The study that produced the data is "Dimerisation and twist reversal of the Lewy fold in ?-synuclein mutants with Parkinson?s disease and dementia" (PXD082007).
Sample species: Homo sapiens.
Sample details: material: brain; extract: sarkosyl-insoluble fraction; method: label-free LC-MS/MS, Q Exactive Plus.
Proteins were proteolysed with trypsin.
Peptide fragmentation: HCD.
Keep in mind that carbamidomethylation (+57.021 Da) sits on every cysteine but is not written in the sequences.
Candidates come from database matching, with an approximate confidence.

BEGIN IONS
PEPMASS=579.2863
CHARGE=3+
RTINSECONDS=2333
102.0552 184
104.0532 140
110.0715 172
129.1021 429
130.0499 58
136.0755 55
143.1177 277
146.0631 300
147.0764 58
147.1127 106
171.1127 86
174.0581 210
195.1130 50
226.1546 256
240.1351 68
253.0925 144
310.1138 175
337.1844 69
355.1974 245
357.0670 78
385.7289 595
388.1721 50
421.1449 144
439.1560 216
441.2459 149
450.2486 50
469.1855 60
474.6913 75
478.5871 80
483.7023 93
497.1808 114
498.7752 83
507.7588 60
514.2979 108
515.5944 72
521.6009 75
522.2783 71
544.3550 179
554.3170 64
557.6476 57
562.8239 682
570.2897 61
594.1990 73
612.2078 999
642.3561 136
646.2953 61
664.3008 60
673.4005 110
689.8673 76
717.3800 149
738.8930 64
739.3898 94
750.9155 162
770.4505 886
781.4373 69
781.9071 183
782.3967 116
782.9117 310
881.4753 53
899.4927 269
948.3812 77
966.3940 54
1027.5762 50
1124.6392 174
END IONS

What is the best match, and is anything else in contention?
#1 [Acetyl]-MEGHDPKEPEQLRK, probability 0.99

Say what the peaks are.
ion	m/z
y1+	147.1127
y4+	544.3550
y5+	673.4005
y6+	770.4505
y6++	385.7289
y7+	899.4927
y7++	450.2486
y8++	514.2979
y9+	1124.6392
y9++	562.8239
y12++	717.3800
y12+++	478.5871
y13+++	521.6009
b1+	174.0581
b4+	497.1808
b5+	612.2078
b8+	966.3940
b8++	483.7023
y1-H2O+	129.1021
y7-H2O+	881.4753
y7-H2O++	441.2459
b5-H2O+	594.1990
b8-H2O+	948.3812
a1+	146.0631
a4+	469.1855
internal PK	226.1546
internal HD	253.0925
internal GHD	310.1138
internal PKE-H2O	337.1844
internal PKE	355.1974
internal EGHD	439.1560
Imm-E	102.0552
Imm-M	104.0532
Imm-H	110.0715